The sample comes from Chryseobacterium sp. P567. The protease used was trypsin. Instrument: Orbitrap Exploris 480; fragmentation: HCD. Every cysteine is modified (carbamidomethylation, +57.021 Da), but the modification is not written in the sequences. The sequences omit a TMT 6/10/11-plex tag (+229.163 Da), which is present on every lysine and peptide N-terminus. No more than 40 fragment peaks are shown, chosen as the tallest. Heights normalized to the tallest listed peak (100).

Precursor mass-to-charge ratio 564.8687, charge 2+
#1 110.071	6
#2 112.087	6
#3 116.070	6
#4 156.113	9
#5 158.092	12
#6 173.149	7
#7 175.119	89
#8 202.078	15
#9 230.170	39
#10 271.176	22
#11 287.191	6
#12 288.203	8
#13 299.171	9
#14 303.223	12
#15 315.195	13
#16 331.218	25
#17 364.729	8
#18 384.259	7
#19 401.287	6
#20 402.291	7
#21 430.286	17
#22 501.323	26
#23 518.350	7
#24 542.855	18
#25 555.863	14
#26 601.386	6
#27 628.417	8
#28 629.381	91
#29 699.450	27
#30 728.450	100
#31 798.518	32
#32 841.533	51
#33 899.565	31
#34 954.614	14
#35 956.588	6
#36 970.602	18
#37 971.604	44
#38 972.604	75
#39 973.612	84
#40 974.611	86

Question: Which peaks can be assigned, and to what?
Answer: y1+ +R (175.119) | y2+ +L (288.203) | y3+ +I (401.287) | y5+ +QV (628.417) | y6+ +A (699.450) | y7+ +V (798.518) | b1+ +T (331.218) | b2+ +V (430.286) | b3+ +A (501.323) | b4+ +Q (629.381) | b5+ +V (728.450) | b6+ +I (841.533) | b7+ +L (954.614) | y1-NH3+ (158.092) | y2-NH3+ (271.176) | y3-NH3+ (384.259) | a1+ (303.223) | a2+ (402.291) | a4+ (601.386) | parent-H2O++ (555.863) | int. VAQ (299.171) | R-NH3 immonium (112.087) | intact tag (230.170)

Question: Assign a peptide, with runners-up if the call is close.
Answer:
- TVAQVILR - firm, 99%

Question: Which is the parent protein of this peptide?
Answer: Aldo/keto reductase (EG352_20375, A0AAD0Z2R5, Chryseobacterium indologenes), residues 217 to 224; the same sequence is also encoded elsewhere (other genes: 4).

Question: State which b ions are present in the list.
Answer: b1, b2, b3, b4, b5, b6 and b7.

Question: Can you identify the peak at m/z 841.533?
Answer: m/z: 841.533 | Ion: b6+ | Description: the first 6 residues (TVAQVI), charge 1+

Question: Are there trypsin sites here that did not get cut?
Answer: No.